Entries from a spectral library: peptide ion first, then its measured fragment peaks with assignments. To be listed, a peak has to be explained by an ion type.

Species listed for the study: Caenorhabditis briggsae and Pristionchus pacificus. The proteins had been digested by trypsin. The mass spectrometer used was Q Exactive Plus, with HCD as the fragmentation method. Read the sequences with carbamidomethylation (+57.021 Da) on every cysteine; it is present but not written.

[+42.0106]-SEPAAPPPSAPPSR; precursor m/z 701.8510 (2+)
(976.51,9) y(10)
(905.48,100) y(9)
(808.44,15) y(8)
(711.38,8) y(7)
(693.35,5) precursor-17^2
(498.22,4) b(5)
(488.76,6) y(10)^2
(456.26,10) y(4)
(453.25,83) y(9)^2
(427.18,38) b(4)
(404.72,19) y(8)^2
(399.19,5) a(4)
(356.15,21) b(3)
(259.09,4) b(2)
(241.08,6) b(2)-18
(240.13,33) internal PAA
(175.12,7) y(1)
(102.06,5) a(1)
Match probability: 0.99

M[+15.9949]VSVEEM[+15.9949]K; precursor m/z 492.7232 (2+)
(837.40,5) y(7)
(738.33,63) y(6)
(720.32,5) y(6)-18
(674.33,25) y(6)-64
(651.30,8) y(5)
(587.31,3) y(5)-64
(552.23,12) y(4)
(534.23,3) y(4)-18
(488.23,3) y(4)-64
(460.72,40) precursor-64^2
(423.19,7) y(3)
(415.20,4) b(4)-18
(405.18,6) y(3)-18
(334.14,5) b(3)
(294.15,14) y(2)
(247.11,32) b(2)
(230.15,3) y(2)-64
(219.12,100) a(2)
(147.11,17) y(1)
(130.09,9) y(1)-17
(129.10,22) y(1)-18
(120.05,3) a(1)
(102.06,5) imm(E)
(84.08,14) imm(K-17)
(84.04,4) imm(E-18)
(72.08,13) imm(V)
Match probability: 0.99

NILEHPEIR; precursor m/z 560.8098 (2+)
(893.48,55) y(7)
(833.42,4) b(7)
(780.40,34) y(6)
(651.36,33) y(5)
(552.30,8) precursor-17^2
(551.80,2) precursor-18^2
(514.30,35) y(4)
(503.79,8) y(8)^2
(497.27,2) y(4)-17
(470.26,5) b(4)
(453.23,1) b(4)-17
(447.25,26) y(7)^2
(417.25,2) y(3)
(390.70,2) y(6)^2
(381.70,3) y(6)-18^2
(380.19,5) internal LEH
(341.22,15) b(3)
(326.18,12) y(5)^2
(288.20,19) y(2)
(267.11,3) internal EH
(243.13,4) internal LE
(228.13,51) b(2)
(227.18,1) internal IL
(215.14,2) internal LE-28
(211.11,2) b(2)-17
(200.14,100) a(2)
(175.12,7) y(1)
(110.07,9) imm(H)
(102.06,3) imm(E)
(87.06,3) a(1)
(86.10,33) imm(L/I)
(84.05,5) imm(E-18)
Match probability: 0.99

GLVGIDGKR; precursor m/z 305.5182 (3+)
(645.37,15) y(6)
(627.35,1) y(6)-18
(588.35,5) y(5)
(475.26,40) y(4)
(458.24,2) y(4)-17
(457.25,1) y(4)-18
(372.72,10) y(7)^2
(360.23,9) y(3)
(323.19,21) y(6)^2
(314.18,1) y(6)-18^2
(294.68,9) y(5)^2
(270.18,1) b(3)
(238.14,9) y(4)^2
(180.62,4) y(3)^2
(175.12,11) y(1)
(171.11,23) b(2)
(157.10,7) internal VG
(143.12,100) a(2)
(129.10,5) internal VG-28
(112.09,1) imm(R-17)
(86.10,92) imm(L/I)
(84.08,2) imm(K-17)
(72.08,56) imm(V)
Match probability: 0.98

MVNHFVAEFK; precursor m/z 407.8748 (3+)
(877.46,6) y(7)
(740.40,20) y(6)
(629.28,5) b(5)
(593.33,19) y(5)
(545.79,23) y(9)^2
(537.28,15) y(9)-17^2
(498.25,5) internal VNHF
(496.25,27) y(8)^2
(494.26,22) y(4)
(487.74,10) y(8)-17^2
(482.22,5) b(4)
(454.22,5) a(4)
(447.22,2) internal FVAE
(439.23,27) y(7)^2
(423.22,5) y(3)
(405.22,5) y(3)-18
(399.18,5) internal NHF
(351.18,11) internal VNH
(300.15,2) internal VAE
(294.18,50) y(2)
(285.13,3) internal HF
(276.17,7) y(2)-18
(252.11,17) internal NH
(231.12,5) b(2)
(224.11,5) internal NH-28
(214.12,4) internal VN
(203.12,47) a(2)
(201.09,7) internal AE
(171.11,3) internal VA
(147.11,35) y(1)
(130.09,15) y(1)-17
(129.10,35) y(1)-18
(120.08,75) imm(F)
(110.07,22) imm(H)
(104.05,100) imm(M)
(102.06,8) imm(E)
Match probability: 0.99